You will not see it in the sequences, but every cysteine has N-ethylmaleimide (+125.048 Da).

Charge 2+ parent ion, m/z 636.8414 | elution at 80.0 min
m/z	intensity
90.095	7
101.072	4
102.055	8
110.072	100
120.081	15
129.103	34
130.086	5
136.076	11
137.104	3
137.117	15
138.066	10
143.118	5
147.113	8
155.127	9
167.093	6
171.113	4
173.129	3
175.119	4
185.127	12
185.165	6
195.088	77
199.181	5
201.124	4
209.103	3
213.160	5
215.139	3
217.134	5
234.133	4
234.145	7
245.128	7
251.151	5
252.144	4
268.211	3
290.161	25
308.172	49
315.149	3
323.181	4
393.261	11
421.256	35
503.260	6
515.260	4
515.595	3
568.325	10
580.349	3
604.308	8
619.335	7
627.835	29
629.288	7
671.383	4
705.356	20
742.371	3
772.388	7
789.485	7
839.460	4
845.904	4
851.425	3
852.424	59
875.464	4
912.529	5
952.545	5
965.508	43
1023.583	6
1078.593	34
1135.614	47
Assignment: HGLIFTTGFNR(+10.01)
Probability: 99%
Calculated mass: 1271.6650 Da | Error: +2.5 ppm | Explained intensity: 69% | Backbone bonds with an ion: 8 of 10 | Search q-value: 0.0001 | Protein match: Coronin (coro, A0A0B4KEJ7) | Taxon: Drosophila melanogaster
Peak labels: 185.127 = y1 +R(+10.01) | 503.260 = y4 +GFN | 604.308 = y5 +T | 705.356 = y6 +T | 852.424 = y7 +F | 965.508 = y8 +I | 1078.593 = y9 +L | 1135.614 = y10 +G | 195.088 = b2 +HG | 308.172 = b3 +L | 421.256 = b4 +I | 568.325 = b5 +F | 290.161 = b3-H2O | 167.093 = a2 | 393.261 = a4 | 627.835 = p-H2O^2 | 143.118 = GL-CO internal | 171.113 = GL internal | 110.072 = H immonium | 120.081 = F immonium

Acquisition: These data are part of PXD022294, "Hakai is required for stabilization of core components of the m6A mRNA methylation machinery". The sample is from Drosophila melanogaster. Recorded for this sample: strain: S2R+; material: cells; silac mix: Hakai knockdown (heavy) vs lacZ control knockdown (light), forward. Protease: trypsin. The instrument in this experiment was Q Exactive Plus; ions were fragmented by HCD.